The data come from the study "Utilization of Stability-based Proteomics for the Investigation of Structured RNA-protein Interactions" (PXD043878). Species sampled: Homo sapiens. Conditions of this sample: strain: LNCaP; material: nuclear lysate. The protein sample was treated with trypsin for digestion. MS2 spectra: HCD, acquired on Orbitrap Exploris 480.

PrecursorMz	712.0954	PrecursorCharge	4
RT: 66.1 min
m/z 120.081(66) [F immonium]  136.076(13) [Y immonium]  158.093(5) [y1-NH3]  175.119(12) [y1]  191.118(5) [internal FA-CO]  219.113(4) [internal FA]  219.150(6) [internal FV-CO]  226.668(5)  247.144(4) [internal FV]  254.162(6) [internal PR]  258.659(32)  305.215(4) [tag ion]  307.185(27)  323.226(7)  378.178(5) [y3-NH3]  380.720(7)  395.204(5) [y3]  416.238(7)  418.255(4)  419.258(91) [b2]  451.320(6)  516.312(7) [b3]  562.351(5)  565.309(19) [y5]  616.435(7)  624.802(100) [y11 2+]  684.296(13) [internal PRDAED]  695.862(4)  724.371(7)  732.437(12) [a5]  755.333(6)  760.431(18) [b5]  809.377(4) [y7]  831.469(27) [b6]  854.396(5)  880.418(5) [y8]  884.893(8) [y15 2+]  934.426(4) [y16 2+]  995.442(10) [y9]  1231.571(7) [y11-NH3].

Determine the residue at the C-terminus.
R, arginine.

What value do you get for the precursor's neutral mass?
Mass (neutral) 2844.352 Da, computed as (m/z − 1.00728) × 4.

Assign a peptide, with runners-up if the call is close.
[TMTpro]-GGPPFAFVEFEDPRDAEDAVYGR - very strong

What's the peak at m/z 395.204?
It is y3 at m/z 395.204: the last 3 residues (YGR), charge 1+.

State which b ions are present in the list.
b2, b3, b5 and b6.